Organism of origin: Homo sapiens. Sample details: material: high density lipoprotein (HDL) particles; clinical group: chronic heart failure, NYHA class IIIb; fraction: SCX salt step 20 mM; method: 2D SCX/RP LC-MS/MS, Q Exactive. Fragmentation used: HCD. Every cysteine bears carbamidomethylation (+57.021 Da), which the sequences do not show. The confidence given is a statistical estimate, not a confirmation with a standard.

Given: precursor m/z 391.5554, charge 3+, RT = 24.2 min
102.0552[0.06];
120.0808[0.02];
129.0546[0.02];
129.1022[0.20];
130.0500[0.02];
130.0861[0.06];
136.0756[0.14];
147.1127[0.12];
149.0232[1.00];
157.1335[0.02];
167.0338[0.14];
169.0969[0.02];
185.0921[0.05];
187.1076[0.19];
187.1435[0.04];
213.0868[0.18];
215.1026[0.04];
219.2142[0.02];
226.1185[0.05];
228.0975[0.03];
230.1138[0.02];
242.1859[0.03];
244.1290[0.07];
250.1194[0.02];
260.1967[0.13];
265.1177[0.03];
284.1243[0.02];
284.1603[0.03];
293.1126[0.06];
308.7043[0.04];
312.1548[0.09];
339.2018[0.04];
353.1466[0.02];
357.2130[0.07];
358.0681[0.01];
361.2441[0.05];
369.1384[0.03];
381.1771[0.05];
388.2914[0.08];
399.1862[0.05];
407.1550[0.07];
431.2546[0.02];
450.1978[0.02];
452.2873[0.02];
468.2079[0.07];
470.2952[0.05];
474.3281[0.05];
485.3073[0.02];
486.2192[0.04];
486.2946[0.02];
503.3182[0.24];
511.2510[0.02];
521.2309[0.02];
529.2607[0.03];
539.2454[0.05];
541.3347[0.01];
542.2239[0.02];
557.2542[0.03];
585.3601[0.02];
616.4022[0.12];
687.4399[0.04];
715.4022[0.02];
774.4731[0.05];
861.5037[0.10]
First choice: PDVSSALDKLK
Conf.: 99%
Protein match: Apolipoprotein C-I (APOC1, P02654)
Position in protein: 28-38
Neutral mass: 1171.644 Da
Residues whose order the peaks leave open: P1-D2
Ions assigned: 129.1022: y1-18; 130.0861: y1-17; 147.1127: y1; 185.0921: a2; 213.0868: b2; 242.1859: y2-18; 260.1967: y2; 284.1603: a3; 308.7043: y5^2+; 312.1548: b3; 357.2130: internal LDK; 381.1771: b4-18; 388.2914: y3; 399.1862: b4; 431.2546: y8^2+; 468.2079: b5-18; 470.2952: internal LDKL; 485.3073: y4-18; 486.2192: b5; 486.2946: y4-17; 503.3182: y4; 529.2607: a6; 539.2454: b6-18; 557.2542: b6; 616.4022: y5; 687.4399: y6; 774.4731: y7; 861.5037: y8